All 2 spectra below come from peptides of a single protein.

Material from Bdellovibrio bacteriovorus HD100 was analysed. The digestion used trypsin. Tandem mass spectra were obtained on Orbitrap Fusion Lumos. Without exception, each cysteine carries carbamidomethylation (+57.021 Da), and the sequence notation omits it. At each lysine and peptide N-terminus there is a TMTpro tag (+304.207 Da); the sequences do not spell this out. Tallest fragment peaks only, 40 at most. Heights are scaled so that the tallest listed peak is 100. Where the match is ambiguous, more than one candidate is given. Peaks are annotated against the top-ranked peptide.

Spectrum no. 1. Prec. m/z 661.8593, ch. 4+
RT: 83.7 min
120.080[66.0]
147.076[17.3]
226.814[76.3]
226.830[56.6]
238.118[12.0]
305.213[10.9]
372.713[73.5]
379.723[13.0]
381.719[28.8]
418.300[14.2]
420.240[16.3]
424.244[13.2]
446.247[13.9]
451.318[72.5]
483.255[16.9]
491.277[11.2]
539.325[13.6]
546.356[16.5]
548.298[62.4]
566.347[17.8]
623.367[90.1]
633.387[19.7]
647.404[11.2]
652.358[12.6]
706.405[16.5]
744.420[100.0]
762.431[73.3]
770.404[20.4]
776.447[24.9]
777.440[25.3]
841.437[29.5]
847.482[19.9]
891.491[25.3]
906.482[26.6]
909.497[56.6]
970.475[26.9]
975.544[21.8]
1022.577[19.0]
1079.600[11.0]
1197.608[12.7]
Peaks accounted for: 451.318 (y(1)); 566.347 (y(2)); 623.367 (y(3)); 770.404 (y(4)); 841.437 (y(5)); 970.475 (y(6)); 1197.608 (y(8)); 420.240 (b(1)); 491.277 (b(2)); 548.298 (b(3)); 762.431 (b(5)); 909.497 (b(6)); 1022.577 (b(7)); 1079.600 (b(8)); 706.405 (y(4)-CH4SO); 777.440 (y(5)-CH4SO); 906.482 (y(6)-CH4SO); 744.420 (b(5)-H2O); 891.491 (b(6)-H2O); 483.255 (internal-PTVAN); 120.080 (imm(F)); 305.213 (whole tag)
Top hit: DAGITFIGPTVANIEAM(+15.99)GDK
How sure: 99%

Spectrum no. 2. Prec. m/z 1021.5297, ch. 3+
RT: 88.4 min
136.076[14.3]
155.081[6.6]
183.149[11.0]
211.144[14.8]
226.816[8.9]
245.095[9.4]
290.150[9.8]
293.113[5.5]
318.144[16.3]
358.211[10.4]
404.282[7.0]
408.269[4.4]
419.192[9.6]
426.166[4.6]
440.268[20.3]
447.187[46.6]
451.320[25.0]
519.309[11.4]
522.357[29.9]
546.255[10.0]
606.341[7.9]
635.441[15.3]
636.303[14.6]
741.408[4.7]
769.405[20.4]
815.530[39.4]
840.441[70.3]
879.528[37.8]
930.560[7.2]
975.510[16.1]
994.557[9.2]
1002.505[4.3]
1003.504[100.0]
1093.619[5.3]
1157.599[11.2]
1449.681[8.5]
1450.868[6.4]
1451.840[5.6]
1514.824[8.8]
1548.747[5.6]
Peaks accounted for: 451.320 (y(1)); 522.357 (y(2)); 635.441 (y(3)); 879.528 (y(5)); 440.268 (y(5)++); 994.557 (y(6)); 1514.824 (y(10)); 404.282 (b(1)); 519.309 (b(2)); 606.341 (b(3)); 769.405 (b(4)); 840.441 (b(5)); 1003.504 (b(6)); 1449.681 (b(10)); 1548.747 (b(11)); 815.530 (y(5)-CH4SO); 408.269 (y(5)-CH4SO++); 930.560 (y(6)-CH4SO); 1093.619 (y(7)-CH4SO); 741.408 (a(4)); 975.510 (a(6)); 155.081 (internal-PG); 183.149 (internal-PI-CO); 211.144 (internal-PI); 245.095 (internal-PM(+15.99)); 293.113 (internal-YE); 318.144 (internal-YPG); 358.211 (internal-PIF); 426.166 (internal-FYD); 447.187 (internal-PGYE); 546.255 (internal-PGYEV); 636.303 (internal-PIFYD); 136.076 (imm(Y))
Top hit: VDSYAYPGYEVPIFYDPM(+15.99)IAK
How sure: 99%

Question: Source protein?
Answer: Pyruvate carboxylase (Bd3861, Q6MGR3).

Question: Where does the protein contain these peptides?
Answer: DAGITFIGPTVANIEAMGDK (99-118), VDSYAYPGYEVPIFYDPMIAK (370-390).

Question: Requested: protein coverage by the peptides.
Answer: Coverage: 41 of 500 residues, 8%.